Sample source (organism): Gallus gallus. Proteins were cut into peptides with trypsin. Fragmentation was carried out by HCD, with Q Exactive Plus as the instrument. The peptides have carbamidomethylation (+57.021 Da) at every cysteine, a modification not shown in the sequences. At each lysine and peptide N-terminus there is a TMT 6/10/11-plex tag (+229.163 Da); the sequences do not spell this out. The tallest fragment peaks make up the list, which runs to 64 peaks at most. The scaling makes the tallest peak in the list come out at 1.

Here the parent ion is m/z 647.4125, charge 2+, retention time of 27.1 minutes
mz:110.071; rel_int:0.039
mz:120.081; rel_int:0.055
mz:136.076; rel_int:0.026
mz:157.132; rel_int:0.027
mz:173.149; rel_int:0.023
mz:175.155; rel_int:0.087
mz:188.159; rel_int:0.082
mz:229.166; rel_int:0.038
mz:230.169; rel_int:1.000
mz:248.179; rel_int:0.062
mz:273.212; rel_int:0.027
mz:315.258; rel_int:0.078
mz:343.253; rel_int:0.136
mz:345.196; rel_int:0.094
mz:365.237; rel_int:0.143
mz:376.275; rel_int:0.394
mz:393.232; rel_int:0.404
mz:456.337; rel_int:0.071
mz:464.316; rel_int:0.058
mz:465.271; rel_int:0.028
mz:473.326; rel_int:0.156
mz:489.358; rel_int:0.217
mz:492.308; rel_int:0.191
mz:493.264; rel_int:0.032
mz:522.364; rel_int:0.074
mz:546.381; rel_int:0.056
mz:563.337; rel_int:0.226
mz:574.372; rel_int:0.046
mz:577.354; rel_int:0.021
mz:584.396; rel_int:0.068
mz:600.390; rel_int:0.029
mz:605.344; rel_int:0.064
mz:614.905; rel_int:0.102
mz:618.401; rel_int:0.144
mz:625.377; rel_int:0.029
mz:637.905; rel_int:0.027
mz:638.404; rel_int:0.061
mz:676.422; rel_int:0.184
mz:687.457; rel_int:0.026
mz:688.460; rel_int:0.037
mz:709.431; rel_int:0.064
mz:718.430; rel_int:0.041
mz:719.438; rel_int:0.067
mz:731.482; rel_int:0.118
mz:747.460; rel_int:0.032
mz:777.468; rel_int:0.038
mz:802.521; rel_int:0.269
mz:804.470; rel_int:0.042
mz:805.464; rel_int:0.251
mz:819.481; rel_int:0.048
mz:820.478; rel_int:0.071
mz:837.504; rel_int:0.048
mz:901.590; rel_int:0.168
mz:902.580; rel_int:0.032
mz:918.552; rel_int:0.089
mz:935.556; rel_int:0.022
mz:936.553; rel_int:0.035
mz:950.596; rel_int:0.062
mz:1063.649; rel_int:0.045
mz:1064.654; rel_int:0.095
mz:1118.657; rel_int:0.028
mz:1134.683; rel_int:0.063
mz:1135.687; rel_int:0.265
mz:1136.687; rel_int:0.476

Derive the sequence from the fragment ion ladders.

Precursor neutral mass is 1292.810 Da (m/z 647.4125, charge state 2+).

The y series goes from the C-terminus, and its starting value is water plus a proton (19.018):
y1 376.275: +357.257 = K(+229.16)
y2 489.358: +113.083 = L/I
y3 618.401: +129.043 = E
y4 731.482: +113.081 = L/I
y5 802.521: +71.039 = A
y6 901.590: +99.069 = V
MH+ - last y ion: 392.23 = Y with the terminal +229.16

b series, read from the N-terminus, beginning at a proton (1.007):
b1 393.232: +392.225 = Y with the terminal +229.16
b3 563.337: +170.105 = a gap, perhaps A + V, or G + L/I
b4 676.422: +113.085 = L/I
b5 805.464: +129.042 = E
b6 918.552: +113.088 = L/I
Subtract the last b ion from the whole peptide (MH+, less water): 357.26 = K(+229.16)

The match is YVALELK (calculated mass 1292.811 Da). Telling L from I takes more than these masses.

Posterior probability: 99%
Identified fragments: 136.076 imm. Y, 230.169 intact tag, 365.237 a1+, 376.275 y1+, 393.232 b1+, 489.358 y2+, 563.337 b3+, 600.390 y3-H2O+, 618.401 y3+, 638.404 parent-H2O++, 676.422 b4+, 731.482 y4+, 777.468 a5+, 802.521 y5+, 805.464 b5+, 901.590 y6+, 918.552 b6+